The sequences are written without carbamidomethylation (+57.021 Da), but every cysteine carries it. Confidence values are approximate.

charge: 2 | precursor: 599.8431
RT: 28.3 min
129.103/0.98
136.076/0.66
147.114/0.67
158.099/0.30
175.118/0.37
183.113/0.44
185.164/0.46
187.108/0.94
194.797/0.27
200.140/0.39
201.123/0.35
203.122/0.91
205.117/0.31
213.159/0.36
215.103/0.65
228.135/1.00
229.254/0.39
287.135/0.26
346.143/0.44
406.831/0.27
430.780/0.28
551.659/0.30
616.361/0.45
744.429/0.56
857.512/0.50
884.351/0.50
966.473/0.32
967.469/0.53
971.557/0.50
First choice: INNIQELNIK, 99%
Chemical formula: C52H91N15O17
Error: -0.1 ppm
Intensity explained: 32%
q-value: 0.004
Precursor neutral mass: 1197.672 Da
Marked peaks:
mz,ion
129.10,y1-H2O
147.11,y1
200.14,a2
228.14,b2
744.43,y6
857.51,y7
971.56,y8

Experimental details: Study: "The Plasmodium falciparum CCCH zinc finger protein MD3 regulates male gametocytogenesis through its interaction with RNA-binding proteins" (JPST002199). Experimental condition: organism: Plasmodium falciparum. enzyme=trypsin. Which fragmentation method? HCD.